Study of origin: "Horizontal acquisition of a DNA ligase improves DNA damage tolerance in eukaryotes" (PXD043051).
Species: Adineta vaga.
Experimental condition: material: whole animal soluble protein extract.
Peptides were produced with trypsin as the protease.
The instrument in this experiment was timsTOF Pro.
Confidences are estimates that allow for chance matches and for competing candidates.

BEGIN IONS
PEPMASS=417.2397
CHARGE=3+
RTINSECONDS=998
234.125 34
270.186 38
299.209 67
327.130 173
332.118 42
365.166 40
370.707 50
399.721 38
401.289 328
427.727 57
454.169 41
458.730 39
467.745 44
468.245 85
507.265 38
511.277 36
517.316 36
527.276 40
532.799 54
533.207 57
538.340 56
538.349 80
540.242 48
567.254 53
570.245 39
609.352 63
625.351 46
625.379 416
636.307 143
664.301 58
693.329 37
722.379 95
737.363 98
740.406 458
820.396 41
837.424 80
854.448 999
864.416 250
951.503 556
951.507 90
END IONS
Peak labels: b3 299.21, internal-PND 327.13, y6++ 370.71, y3 401.29, y7++ 427.73, internal-NDSH 454.17, y8-NH3++ 467.75, y9++ 532.80, y4 538.35, y5 625.38, y6 740.41, y7-NH3 837.42, y7 854.45, y8 951.50
Top candidate: GKLPNDSHLLR
Conf.: 99%
Other possibilities: none
Mods: none; Elemental formula: C54H92N18O16; Calculated mass: 1248.6939 Da; Precursor error: +2.7 ppm; Bond coverage: 7 of 10; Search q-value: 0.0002